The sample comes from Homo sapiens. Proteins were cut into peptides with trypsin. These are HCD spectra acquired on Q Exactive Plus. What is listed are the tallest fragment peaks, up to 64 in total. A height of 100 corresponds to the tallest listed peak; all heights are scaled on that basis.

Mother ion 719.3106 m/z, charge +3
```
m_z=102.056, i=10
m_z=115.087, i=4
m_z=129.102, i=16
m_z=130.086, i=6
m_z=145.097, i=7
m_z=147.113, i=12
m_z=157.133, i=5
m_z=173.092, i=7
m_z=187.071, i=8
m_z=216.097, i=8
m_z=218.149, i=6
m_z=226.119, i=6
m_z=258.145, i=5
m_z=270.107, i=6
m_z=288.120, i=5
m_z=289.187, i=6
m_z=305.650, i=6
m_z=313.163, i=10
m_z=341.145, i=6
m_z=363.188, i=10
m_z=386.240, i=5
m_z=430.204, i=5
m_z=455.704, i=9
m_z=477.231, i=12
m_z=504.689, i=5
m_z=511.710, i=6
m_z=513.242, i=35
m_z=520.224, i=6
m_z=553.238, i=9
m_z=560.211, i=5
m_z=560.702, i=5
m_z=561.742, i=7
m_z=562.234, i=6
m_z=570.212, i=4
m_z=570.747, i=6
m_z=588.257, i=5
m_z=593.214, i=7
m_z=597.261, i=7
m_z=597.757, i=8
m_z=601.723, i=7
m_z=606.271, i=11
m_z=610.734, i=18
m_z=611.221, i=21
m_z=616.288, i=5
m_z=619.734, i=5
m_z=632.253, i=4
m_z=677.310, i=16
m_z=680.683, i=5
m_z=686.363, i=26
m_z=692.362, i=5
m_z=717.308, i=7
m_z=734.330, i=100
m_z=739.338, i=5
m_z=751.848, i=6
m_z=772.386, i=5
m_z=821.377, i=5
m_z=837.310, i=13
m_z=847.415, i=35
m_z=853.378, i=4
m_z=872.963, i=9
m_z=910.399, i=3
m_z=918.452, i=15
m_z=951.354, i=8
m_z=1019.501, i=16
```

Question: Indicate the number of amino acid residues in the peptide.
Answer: It contains 20 residues.

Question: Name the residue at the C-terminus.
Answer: Lysine, written K.

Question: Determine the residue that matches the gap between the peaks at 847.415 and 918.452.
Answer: Gap of 71.037 observed, consistent with residue mass 71.037 for alanine (A).

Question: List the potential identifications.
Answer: TGRDT(ph)PENGETAIGAENSEK
Reliability: 98%

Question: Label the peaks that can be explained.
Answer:
imm(E) 102.056
y1-H2O 129.102
y1-NH3 130.086
y1 147.113
y3-H2O²⁺ 173.092
internal GE 187.071
y2-H2O 258.145
internal GET-H2O 270.107
internal GET 288.120
b6-H3PO4²⁺ 305.650
internal PEN 341.145
y3 363.188
b4 430.204
b9-H3PO4²⁺ 455.704
y4 477.231
b9²⁺ 504.689
b5-H3PO4 513.242
b10-H3PO4²⁺ 520.224
b10-H2O²⁺ 560.211
b10-NH3²⁺ 560.702
b11-H3PO4²⁺ 570.747
y5-H2O 588.257
y5 606.271
b11-H2O²⁺ 610.734
b5 611.221
b11²⁺ 619.734
y6 677.310
y7-NH3 717.308
y7 734.330
b7-H3PO4 739.338
b7 837.310
y8 847.415
b8-H3PO4 853.378
b9-H3PO4 910.399
y9 918.452
b8 951.354
y10 1019.501